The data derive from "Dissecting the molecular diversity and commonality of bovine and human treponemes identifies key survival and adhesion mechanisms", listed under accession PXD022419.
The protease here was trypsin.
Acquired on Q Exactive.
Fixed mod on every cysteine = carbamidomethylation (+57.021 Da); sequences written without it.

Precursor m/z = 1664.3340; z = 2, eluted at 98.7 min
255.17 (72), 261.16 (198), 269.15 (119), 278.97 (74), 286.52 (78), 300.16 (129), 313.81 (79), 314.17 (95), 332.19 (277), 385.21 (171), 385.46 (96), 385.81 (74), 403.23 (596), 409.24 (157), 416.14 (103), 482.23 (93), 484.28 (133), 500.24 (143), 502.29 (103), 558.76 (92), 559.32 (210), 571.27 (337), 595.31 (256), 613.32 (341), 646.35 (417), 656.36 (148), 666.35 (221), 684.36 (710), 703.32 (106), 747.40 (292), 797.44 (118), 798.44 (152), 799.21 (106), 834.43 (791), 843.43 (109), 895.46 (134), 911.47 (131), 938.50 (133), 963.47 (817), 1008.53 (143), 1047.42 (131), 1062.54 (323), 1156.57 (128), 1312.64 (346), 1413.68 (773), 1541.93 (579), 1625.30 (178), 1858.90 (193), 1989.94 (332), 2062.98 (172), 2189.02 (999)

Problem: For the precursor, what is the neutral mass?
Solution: 3326.653 Da, the result of (m/z minus 1.00728) times 2.

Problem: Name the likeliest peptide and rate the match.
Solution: EALLADAIGTAIGAAMGTSTVTSYVESTSGVAAGGK
Confidence: 0.99
Alternatives: n/a

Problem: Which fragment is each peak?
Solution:
y3	261.16
y4	332.19
y5	403.23
y6	502.29
y7	559.32
y8	646.35
y9	747.40
y10	834.43
y11	963.47
y12	1062.54
y14	1312.64
y15	1413.68
y20	1858.90
y21	1989.94
y24	2189.02
b3	314.17
b6	613.32
b7	684.36
b8	797.44
b4-H2O	409.24
b6-H2O	595.31
b7-H2O	666.35
b11-H2O	1008.53
a7	656.36
internal LAD	300.16